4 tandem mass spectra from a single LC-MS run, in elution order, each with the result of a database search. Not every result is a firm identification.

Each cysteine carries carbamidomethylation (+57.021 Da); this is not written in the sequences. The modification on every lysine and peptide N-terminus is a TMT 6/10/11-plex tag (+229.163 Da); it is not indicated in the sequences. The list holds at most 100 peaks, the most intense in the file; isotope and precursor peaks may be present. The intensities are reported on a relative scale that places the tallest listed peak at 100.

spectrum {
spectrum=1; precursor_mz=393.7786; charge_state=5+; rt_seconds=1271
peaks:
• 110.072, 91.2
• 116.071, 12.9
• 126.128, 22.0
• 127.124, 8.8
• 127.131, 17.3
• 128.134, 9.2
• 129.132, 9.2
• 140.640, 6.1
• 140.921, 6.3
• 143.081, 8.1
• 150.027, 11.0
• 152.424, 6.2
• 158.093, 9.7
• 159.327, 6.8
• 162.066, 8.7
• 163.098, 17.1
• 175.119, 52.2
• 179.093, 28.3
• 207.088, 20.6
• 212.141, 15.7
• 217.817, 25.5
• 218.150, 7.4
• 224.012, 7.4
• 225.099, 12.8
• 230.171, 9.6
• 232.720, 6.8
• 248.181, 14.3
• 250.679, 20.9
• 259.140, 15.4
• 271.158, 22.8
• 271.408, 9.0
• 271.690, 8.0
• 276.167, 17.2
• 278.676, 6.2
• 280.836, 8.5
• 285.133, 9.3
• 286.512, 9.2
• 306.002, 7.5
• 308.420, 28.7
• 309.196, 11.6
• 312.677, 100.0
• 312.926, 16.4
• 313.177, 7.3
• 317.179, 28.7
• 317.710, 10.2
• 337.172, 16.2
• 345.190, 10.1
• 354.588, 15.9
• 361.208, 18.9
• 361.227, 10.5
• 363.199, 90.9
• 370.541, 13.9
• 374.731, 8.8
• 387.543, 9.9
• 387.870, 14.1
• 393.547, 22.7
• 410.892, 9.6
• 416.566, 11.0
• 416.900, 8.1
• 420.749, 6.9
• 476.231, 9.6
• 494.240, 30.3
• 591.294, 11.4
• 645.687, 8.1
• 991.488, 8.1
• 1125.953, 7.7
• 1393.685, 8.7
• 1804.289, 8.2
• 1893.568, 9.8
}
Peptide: RRHS[Phospho]HSHS[Phospho]PMSTR (prob. 70%); or RRHS[Phospho]HS[Phospho]HSPMSTR (prob. 15%); or RRHSHS[Phospho]HS[Phospho]PMSTR (prob. 10%)
Same sequence; the site is what is uncertain.
Source protein: Transformer-2 protein homolog beta (TRA2B, P62995) | Residues: 92-104
Fragment matches for the leading candidate: 175.119 -> y1; 276.167 -> y2; 363.199 -> y3; 494.240 -> y4; 591.294 -> y5; 271.690 -> b2++; 158.093 -> y1-NH3; 259.140 -> y2-NH3; 345.190 -> y3-H2O; 476.231 -> y4-H2O; 374.731 -> b4-H3PO4++; 110.072 -> imm H; 230.171 -> intact tag; 126.128 -> reporter; 127.124 -> reporter; 127.131 -> reporter; 128.134 -> reporter; 129.132 -> reporter

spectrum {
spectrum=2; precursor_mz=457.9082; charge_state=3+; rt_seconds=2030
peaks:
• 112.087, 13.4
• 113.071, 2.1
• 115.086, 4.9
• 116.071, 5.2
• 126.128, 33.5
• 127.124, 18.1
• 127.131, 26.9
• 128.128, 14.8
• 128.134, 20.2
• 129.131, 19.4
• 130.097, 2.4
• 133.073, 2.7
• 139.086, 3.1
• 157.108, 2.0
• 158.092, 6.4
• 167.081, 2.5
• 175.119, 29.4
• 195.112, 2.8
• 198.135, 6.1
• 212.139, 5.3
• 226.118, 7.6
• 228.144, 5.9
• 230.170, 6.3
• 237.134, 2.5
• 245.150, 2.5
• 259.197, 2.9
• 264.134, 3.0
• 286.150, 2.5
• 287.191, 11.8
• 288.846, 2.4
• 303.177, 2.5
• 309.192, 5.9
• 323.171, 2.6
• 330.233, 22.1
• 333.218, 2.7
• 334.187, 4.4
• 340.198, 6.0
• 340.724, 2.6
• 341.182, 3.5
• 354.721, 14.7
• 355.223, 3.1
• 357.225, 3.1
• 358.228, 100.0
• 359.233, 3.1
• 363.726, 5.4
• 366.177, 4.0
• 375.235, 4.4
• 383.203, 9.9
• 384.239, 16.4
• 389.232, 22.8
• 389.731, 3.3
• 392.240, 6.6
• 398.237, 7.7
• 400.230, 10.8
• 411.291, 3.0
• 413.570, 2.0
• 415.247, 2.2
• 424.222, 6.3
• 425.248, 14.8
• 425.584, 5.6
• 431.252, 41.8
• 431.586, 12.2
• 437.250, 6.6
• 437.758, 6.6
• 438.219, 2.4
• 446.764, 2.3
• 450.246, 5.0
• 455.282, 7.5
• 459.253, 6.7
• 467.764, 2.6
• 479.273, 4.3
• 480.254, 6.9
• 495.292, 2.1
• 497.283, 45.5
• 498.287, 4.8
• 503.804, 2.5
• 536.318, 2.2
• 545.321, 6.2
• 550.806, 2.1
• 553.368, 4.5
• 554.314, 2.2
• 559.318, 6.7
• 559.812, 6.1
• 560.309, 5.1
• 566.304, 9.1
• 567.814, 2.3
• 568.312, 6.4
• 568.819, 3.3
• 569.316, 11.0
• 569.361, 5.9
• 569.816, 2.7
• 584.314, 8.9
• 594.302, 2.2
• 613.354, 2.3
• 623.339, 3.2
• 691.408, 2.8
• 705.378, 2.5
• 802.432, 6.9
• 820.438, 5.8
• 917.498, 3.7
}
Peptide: not identified

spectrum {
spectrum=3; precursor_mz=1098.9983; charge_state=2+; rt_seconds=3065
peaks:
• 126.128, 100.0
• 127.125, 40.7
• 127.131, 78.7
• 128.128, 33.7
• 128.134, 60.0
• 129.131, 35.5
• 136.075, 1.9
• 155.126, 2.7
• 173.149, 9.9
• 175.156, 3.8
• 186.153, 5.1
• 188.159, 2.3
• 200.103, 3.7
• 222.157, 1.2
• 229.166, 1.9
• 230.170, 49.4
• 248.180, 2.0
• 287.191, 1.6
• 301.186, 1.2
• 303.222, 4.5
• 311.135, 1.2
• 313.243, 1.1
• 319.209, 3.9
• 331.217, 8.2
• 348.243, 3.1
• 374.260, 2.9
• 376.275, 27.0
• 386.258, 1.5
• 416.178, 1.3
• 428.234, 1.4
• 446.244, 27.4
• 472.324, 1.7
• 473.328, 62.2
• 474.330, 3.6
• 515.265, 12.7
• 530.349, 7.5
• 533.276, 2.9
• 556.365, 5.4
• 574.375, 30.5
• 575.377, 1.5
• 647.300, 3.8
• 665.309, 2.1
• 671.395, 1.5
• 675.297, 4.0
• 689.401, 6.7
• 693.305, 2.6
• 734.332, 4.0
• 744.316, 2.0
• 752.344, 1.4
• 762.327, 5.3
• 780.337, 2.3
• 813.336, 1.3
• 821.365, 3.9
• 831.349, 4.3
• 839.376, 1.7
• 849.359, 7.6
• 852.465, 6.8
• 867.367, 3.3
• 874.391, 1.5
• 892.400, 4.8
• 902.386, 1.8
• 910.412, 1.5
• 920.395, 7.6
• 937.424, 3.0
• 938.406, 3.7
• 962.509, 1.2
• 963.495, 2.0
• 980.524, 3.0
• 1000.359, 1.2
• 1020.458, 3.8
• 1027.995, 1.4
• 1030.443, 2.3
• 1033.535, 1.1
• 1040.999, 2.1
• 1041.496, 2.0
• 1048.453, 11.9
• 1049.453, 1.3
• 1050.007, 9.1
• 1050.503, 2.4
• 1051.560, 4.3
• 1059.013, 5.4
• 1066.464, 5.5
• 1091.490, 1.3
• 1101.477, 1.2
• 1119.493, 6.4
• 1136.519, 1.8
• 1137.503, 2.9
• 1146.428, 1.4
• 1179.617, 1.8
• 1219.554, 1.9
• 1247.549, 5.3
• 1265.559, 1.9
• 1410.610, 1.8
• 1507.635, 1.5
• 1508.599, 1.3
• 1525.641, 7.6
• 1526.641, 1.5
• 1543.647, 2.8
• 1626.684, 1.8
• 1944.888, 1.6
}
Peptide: TDSCSS[Phospho]AQAQYDTPK (prob. 90%); or TDSCS[Phospho]SAQAQYDTPK (prob. 10%)
Same sequence; the site is what is uncertain.
Monoisotopic mass: 2195.9812 Da | Bond coverage: 13 of 14 | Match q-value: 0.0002 | Source protein: Discoidin, CUB and LCCL domain-containing protein 2 (DCBLD2, Q96PD2) | Residues: 722-736
Fragment matches for the leading candidate: 376.275 -> y1; 473.328 -> y2; 574.375 -> y3; 689.401 -> y4; 852.465 -> y5; 980.524 -> y6; 1051.560 -> y7; 1179.617 -> y8; 331.217 -> b1; 446.244 -> b2; 533.276 -> b3; 693.305 -> b4; 780.337 -> b5; 1146.428 -> b8; 1508.599 -> b11; 556.365 -> y3-H2O; 671.395 -> y4-H2O; 962.509 -> y6-H2O; 963.495 -> y6-NH3; 867.367 -> y13-H2O++; 428.234 -> b2-H2O; 515.265 -> b3-H2O; 675.297 -> b4-H2O; 762.327 -> b5-H2O; 849.359 -> b6-H3PO4; 920.395 -> b7-H3PO4; 1000.359 -> b7-H2O; 1048.453 -> b8-H3PO4; 1119.493 -> b9-H3PO4; 1247.549 -> b10-H3PO4; 1410.610 -> b11-H3PO4; 1525.641 -> b12-H3PO4; 1626.684 -> b13-H3PO4; 303.222 -> a1; 665.309 -> a4; 752.344 -> a5; 1050.007 -> precursor-H3PO4++; 200.103 -> AQ internal; 136.075 -> imm Y; 230.170 -> intact tag; 126.128 -> reporter; 127.125 -> reporter; 127.131 -> reporter; 128.128 -> reporter; 128.134 -> reporter; 129.131 -> reporter; 474.330 -> y2 13C; 575.377 -> y3 13C; 1049.453 -> b8-H3PO4 13C; 1050.503 -> precursor-H3PO4++ 13C; 1526.641 -> b12-H3PO4 13C

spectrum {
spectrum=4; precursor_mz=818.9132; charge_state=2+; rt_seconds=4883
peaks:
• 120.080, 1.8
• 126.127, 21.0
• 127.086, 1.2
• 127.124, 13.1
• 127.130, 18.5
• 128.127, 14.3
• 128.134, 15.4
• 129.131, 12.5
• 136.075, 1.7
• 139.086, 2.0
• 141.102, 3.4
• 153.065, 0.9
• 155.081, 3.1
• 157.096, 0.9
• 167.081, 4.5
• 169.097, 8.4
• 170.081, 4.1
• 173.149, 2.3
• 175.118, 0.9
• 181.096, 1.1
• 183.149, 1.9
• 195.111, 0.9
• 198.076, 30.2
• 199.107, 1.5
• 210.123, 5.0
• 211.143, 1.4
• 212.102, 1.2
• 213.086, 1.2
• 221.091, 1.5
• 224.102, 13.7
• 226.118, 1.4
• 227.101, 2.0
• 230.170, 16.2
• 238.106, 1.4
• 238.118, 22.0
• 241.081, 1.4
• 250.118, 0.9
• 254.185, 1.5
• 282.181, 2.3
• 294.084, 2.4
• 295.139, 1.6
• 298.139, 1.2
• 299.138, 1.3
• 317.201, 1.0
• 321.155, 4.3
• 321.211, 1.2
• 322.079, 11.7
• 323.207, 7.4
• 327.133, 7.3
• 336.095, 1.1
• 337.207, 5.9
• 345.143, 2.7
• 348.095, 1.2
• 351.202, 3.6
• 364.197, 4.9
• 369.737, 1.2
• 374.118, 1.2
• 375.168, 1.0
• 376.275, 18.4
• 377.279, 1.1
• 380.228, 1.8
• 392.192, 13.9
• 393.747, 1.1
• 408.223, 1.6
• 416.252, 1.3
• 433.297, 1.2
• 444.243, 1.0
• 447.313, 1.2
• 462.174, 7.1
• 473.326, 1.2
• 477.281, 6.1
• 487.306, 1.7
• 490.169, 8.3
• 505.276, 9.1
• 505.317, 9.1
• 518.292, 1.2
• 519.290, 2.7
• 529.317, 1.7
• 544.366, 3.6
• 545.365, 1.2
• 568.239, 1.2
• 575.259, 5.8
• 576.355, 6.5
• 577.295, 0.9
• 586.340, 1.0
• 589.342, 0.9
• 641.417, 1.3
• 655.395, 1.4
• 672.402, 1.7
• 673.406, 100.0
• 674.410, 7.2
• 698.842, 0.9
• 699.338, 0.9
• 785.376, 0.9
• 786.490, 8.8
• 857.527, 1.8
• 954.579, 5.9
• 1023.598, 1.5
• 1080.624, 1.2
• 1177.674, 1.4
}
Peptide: unidentified

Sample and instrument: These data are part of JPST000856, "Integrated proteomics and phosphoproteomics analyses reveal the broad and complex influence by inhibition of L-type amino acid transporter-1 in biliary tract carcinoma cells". Species of origin: Homo sapiens. Experimental condition: strain: HuCCT1; material: biliary tract cancer cells; extract: IMAC phosphopeptide enrichment. Digested with trypsin. The instrument was Q Exactive.